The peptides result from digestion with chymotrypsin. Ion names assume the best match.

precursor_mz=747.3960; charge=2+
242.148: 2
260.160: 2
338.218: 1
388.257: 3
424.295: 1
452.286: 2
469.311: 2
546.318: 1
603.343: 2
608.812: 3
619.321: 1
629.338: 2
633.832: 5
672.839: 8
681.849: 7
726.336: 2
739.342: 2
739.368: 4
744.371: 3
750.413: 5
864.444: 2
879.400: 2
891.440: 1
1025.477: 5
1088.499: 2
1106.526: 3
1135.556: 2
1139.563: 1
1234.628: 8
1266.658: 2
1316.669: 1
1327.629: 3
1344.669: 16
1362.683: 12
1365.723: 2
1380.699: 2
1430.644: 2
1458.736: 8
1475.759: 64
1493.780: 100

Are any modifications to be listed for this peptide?
Yes. Modification(s): carbamidomethylation on C5.

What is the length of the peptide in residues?
13 amino acid residues.

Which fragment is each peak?
| m/z | ion |
|---|---|
| 260.160 | y2 +QL |
| 388.257 | y3 +K |
| 546.318 | y5 +SA |
| 603.343 | y6 +G |
| 750.413 | y7 +F |
| 1025.477 | y9 +C[Carbamidomethyl]D |
| 1266.658 | y11 +KI |
| 633.832 | y11^2 |
| 1365.723 | y12 +V |
| 469.311 | b4 |
| 629.338 | b5 +C[Carbamidomethyl] |
| 744.371 | b6 +D |
| 891.440 | b7 +F |
| 1106.526 | b10 +GSA |
| 1234.628 | b11 +K |
| 1362.683 | b12 +Q |
| 681.849 | b12^2 |
| 242.148 | y2-18 |
| 338.218 | b3-18 |
| 452.286 | b4-17 |
| 1088.499 | b10-18 |
| 608.812 | b11-18^2 |
| 1344.669 | b12-18 |
| 672.839 | b12-18^2 |
| 1493.780 | precursor |

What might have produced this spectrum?
QVKIC[Carbamidomethyl]DFGSAKQL [0.99]

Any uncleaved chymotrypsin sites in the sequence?
Cleavage did not occur after F7; the total is 1.

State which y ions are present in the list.
y2, y3, y5, y6, y7, y9, y11 and y12.

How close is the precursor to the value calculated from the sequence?
Error +4.4 ppm vs. calculated m/z 747.3927.

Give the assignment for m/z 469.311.
The annotation at m/z 469.311 is b4, which stands for the first 4 residues (QVKI), charge 1+.